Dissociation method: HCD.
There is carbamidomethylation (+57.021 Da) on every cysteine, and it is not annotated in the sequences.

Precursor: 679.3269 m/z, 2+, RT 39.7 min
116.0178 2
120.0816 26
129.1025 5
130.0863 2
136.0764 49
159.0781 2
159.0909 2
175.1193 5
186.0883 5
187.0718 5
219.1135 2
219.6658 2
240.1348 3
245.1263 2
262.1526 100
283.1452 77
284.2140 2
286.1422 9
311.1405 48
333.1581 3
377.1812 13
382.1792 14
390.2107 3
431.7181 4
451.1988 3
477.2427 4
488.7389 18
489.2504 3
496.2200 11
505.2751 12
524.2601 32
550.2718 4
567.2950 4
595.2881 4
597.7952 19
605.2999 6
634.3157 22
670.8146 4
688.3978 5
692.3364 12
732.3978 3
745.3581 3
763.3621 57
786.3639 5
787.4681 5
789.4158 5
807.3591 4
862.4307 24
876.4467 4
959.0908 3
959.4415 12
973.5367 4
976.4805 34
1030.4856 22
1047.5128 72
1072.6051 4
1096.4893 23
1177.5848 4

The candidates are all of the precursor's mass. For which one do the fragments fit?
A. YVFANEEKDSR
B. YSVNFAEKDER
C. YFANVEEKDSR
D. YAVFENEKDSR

C (YFANVEEKDSR). Matched fragment ions of the b and y series: 10 for A, 2 for B, 18 for C and 7 for D.

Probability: 0.99
Marked peaks: 120.0816 is imm(F); 136.0764 is imm(Y); 175.1193 is y1; 186.0883 is internal AN; 219.1135 is internal FA; 245.1263 is y2-NH3; 262.1526 is y2; 283.1452 is a2; 311.1405 is b2; 333.1581 is internal FAN; 377.1812 is y3; 382.1792 is b3; 431.7181 is y7++; 488.7389 is y8++; 496.2200 is b4; 505.2751 is y4; 524.2601 is y9++; 567.2950 is a5; 595.2881 is b5; 597.7952 is y10++; 634.3157 is y5; 670.8146 is precursor-NH3++; 745.3581 is y6-H2O; 763.3621 is y6; 862.4307 is y7; 959.4415 is y8-NH3; 976.4805 is y8; 1030.4856 is y9-NH3; 1047.5128 is y9; 1096.4893 is b9